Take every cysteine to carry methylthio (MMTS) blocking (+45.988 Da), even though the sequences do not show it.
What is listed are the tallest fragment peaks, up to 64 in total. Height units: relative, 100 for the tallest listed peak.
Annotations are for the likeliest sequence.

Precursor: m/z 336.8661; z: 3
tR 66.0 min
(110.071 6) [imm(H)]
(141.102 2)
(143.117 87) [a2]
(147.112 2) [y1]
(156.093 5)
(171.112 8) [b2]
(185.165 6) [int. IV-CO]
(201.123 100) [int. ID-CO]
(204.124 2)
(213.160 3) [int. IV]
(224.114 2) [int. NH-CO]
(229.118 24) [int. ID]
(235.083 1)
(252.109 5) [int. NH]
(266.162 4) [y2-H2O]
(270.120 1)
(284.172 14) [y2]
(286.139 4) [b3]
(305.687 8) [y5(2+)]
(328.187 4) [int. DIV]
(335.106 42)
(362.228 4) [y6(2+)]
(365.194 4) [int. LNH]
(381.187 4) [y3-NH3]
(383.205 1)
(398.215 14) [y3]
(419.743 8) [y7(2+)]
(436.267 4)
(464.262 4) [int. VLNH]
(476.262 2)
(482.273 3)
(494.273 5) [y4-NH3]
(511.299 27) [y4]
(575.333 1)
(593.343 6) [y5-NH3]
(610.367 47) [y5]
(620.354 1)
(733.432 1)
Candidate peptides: {"GIDIVLNHK": 0.99}
PTMs: none; Elemental formula: C45H77N13O13; Monoisotopic mass: 1007.5764 Da; Precursor mass error: +0.1 ppm; Explained intensity: 86%; Bonds covered: 7 of 8; Protein: Large ribosomal subunit protein uL10 (HPBE_LOCUS182, A0A183F257); Protein positions: 397-405; Species: Heligmosomoides polygyrus; Observed mass: 1007.576 Da; Order not fixed by the main ion series: G1-I2

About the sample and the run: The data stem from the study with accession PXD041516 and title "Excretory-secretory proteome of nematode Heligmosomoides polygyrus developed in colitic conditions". Species of origin: Heligmosomoides polygyrus bakeri. Sample conditions: material: excretory-secretory products; time: L4 stage (6 days post infection). Digestion enzyme: trypsin. For these measurements the instrument was LTQ Orbitrap Elite.